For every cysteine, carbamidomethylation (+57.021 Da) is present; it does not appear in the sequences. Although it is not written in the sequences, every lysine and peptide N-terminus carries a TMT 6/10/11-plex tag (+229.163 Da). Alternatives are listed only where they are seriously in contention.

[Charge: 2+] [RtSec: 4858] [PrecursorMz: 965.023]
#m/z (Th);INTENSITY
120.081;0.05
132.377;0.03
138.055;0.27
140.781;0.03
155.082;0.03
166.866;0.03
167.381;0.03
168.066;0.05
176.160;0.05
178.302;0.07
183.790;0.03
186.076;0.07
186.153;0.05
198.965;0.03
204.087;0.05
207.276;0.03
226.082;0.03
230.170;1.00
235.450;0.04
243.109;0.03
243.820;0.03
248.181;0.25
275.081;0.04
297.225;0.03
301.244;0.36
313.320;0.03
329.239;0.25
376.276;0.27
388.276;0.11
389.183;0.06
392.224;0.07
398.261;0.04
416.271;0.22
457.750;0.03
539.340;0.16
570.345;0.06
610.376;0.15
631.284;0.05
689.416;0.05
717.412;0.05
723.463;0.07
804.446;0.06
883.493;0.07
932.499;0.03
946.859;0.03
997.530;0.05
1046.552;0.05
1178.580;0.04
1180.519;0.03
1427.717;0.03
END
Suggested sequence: VSPGFSQNCLAYK - confident
Chemical formula: C81[13C]8H139N19[15N]2O24S | Calculated monoisotopic mass: 1928.0232 Da | Bond coverage: 11 of 12 | Protein match: Autotaxin (Enpp2, Q9R1E6) | Protein's organism: Mus musculus | Observed mass: 1928.031 Da | Stretches of unproven order: P3-G4
Ions assigned:
imm. F	120.081
PG internal	155.082
intact tag	230.170
QN internal	243.109
NC internal	275.081
a1	301.244
b1	329.239
y1	376.276
a2	388.276
SPGF internal	389.183
b2-H2O	398.261
b2	416.271
y2	539.340
b4	570.345
y3	610.376
PGFSQN internal	631.284
a5	689.416
b5	717.412
y4	723.463
b6	804.446
y5	883.493
b7	932.499
y6	997.530
b8	1046.552

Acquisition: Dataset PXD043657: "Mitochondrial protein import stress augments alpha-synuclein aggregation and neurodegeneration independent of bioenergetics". The origin of the sample is Mus musculus. Protease: trypsin. Data acquired on Orbitrap Fusion Lumos.